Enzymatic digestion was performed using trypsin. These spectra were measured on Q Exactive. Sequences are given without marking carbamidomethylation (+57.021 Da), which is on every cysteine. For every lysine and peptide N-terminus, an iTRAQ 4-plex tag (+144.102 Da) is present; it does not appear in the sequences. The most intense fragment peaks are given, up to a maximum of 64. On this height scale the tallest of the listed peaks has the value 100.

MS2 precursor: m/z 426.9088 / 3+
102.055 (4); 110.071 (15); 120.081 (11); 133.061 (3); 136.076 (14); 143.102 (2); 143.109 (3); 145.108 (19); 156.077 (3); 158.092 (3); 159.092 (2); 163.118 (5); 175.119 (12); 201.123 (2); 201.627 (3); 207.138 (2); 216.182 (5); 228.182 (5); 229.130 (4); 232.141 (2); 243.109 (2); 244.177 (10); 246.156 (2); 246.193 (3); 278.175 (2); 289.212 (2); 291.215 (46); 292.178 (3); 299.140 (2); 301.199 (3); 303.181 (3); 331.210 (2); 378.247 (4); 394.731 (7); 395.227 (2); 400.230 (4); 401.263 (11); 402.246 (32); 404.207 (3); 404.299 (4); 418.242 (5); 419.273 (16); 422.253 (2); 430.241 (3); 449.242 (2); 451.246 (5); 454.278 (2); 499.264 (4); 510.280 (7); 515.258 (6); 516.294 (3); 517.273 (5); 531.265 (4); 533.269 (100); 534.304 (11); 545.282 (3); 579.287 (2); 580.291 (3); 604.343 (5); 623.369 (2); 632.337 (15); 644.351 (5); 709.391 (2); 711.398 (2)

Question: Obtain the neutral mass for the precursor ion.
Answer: With 1.00728 as the proton mass, (m/z − 1.00728) × 3 = 1277.705 Da.

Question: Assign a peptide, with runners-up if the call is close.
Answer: VSSDVIDQK
Reliability: firm, 99%
Competing matches: none found

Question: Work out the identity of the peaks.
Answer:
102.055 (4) ?; 110.071 (15) ?; 120.081 (11) ?; 133.061 (3) ?; 136.076 (14) ?; 143.102 (2) ?; 143.109 (3) ?; 145.108 (19) tag ion; 156.077 (3) ?; 158.092 (3) ?; 159.092 (2) ?; 163.118 (5) ?; 175.119 (12) ?; 201.123 (2) ?; 201.627 (3) y2-NH3 2+; 207.138 (2) ?; 216.182 (5) a1; 228.182 (5) ?; 229.130 (4) ?; 232.141 (2) ?; 243.109 (2) ?; 244.177 (10) b1; 246.156 (2) ?; 246.193 (3) ?; 278.175 (2) ?; 289.212 (2) ?; 291.215 (46) y1; 292.178 (3) ?; 299.140 (2) ?; 301.199 (3) ?; 303.181 (3) ?; 331.210 (2) b2; 378.247 (4) ?; 394.731 (7) ?; 395.227 (2) ?; 400.230 (4) b3-H2O; 401.263 (11) y2-H2O; 402.246 (32) y2-NH3; 404.207 (3) ?; 404.299 (4) ?; 418.242 (5) b3; 419.273 (16) y2; 422.253 (2) ?; 430.241 (3) ?; 449.242 (2) ?; 451.246 (5) ?; 454.278 (2) ?; 499.264 (4) ?; 510.280 (7) ?; 515.258 (6) b4-H2O; 516.294 (3) y3-H2O; 517.273 (5) y3-NH3; 531.265 (4) ?; 533.269 (100) b4; 534.304 (11) y3; 545.282 (3) ?; 579.287 (2) ?; 580.291 (3) ?; 604.343 (5) a5; 623.369 (2) ?; 632.337 (15) b5; 644.351 (5) ?; 709.391 (2) ?; 711.398 (2) ?

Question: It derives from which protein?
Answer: Eukaryotic translation initiation factor 3 subunit L (Eif3l, Q8QZY1), residues 79 to 87.

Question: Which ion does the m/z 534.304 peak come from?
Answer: m/z 534.304 is assigned as y3, that is, the last 3 residues (DQK), charge 1+.

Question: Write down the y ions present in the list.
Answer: y1, y2 and y3.

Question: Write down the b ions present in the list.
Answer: b1, b2, b3, b4 and b5.